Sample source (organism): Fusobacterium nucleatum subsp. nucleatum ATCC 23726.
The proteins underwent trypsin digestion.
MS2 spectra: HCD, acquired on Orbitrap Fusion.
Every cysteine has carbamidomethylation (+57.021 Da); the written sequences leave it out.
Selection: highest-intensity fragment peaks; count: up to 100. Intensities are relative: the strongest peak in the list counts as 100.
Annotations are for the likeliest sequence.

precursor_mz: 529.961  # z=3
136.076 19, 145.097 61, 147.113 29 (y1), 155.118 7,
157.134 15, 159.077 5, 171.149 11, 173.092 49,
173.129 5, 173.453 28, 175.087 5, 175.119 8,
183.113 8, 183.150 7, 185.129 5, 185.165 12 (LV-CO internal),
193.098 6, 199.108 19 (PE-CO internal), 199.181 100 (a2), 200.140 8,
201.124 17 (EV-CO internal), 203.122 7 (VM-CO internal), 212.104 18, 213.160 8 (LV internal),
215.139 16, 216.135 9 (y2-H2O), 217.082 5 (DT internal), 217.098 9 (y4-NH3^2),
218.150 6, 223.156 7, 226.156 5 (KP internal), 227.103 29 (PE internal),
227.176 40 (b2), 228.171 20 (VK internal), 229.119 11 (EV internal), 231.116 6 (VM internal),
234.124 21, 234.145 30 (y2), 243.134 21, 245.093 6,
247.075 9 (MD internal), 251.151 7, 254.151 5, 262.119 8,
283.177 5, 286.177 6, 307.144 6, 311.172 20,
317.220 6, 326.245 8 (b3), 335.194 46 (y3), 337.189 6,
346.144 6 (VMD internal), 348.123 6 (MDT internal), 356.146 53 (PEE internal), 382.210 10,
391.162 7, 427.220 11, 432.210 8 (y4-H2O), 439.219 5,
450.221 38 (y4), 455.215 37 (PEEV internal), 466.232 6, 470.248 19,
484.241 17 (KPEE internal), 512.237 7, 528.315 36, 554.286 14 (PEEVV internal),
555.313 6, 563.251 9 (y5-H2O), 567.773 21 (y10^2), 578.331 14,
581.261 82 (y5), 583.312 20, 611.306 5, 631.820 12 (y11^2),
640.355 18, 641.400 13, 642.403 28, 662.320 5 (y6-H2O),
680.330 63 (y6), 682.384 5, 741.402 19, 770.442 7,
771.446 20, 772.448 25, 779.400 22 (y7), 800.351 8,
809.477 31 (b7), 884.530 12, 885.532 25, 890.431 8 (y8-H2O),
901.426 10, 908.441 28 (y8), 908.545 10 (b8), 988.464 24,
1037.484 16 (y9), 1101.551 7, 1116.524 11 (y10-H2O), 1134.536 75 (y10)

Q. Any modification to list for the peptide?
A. None.

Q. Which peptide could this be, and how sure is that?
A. LLVKPEEVVMDTSK
How sure: firm

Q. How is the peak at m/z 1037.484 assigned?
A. m/z 1037.484 = y9; the last 9 residues (EEVVMDTSK), charge 1+.

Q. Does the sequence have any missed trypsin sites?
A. None.

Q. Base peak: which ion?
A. What appears at m/z 199.181 is a2, namely the first 2 residues (LL), charge 1+, minus CO.